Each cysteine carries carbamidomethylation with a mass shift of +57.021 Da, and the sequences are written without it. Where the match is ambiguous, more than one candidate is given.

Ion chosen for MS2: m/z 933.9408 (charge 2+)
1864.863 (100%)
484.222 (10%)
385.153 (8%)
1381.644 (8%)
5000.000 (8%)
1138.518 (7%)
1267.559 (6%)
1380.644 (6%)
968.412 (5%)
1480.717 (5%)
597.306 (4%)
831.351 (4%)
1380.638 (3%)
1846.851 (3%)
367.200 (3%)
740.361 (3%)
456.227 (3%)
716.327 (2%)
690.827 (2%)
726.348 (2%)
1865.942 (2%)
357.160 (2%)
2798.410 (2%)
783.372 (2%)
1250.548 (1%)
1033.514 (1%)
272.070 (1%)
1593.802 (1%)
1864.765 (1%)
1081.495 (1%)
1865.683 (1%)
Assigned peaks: 367.200: y3, 716.327: y6, 831.351: y7, 968.412: y8, 1081.495: y9, 1138.518: y10, 1267.559: y11, 1380.644: y12, 690.827: y12++, 740.361: y13++, 272.070: b2-NH3, 1381.644: y12 13C
Sequence: CQVVLEGLHDSFDGYK
ID confidence: 0.99
Next best: none in contention
Modifications: only the fixed ones
Formula: C82H123N21O27S
Mass error: +2.8 ppm
Measured neutral mass: 1865.867 Da
Stretches of unproven order: C1-V3, S11-D13, G14-K16

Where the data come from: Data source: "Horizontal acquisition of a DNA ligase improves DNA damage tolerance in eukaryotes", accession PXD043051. The sample was obtained from Adineta vaga. Conditions of this sample: material: whole animal soluble protein extract. The protease here was trypsin. Acquisition instrument: timsTOF Pro.